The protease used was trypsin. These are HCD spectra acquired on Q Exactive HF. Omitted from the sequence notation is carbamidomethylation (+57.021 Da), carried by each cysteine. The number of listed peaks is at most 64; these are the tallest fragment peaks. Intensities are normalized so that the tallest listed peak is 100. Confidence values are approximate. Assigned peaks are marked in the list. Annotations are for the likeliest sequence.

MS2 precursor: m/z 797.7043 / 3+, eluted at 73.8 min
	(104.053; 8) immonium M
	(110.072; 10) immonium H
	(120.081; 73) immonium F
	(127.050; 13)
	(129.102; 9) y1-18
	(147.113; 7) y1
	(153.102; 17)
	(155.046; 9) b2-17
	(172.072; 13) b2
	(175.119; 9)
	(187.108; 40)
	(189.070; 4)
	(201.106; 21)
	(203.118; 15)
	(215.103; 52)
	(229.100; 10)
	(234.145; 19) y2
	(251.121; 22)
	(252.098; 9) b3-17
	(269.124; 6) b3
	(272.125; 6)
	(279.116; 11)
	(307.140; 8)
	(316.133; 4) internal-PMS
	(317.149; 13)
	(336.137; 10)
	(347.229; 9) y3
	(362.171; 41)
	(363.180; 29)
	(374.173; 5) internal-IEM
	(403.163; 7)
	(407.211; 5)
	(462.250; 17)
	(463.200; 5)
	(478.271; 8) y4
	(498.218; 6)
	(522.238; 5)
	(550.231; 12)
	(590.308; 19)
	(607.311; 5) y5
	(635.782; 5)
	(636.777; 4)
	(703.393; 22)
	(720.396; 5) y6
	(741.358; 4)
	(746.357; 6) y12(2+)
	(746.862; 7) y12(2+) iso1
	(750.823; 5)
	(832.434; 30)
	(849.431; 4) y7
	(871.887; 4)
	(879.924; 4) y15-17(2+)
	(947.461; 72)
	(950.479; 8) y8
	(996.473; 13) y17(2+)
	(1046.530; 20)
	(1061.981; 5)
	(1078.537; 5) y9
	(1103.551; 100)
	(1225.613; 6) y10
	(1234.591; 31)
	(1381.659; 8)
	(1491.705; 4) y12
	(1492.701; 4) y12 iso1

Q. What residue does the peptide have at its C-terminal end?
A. The residue is lysine (K).

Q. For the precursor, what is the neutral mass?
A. Computed: 2390.091 Da. Method: (m/z − 1.00728) × 3.

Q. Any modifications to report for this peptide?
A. None.

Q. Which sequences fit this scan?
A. GNPMSEQGVHEFQTEIEMLSK
ID confidence: very strong

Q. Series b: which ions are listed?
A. b2 and b3.

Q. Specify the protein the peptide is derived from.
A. Receptor-like protein kinase FERONIA (FER, Q9SCZ4), residues 567 to 587; number of other genes with the same peptide: 4.

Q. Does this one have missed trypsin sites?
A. The peptide contains none.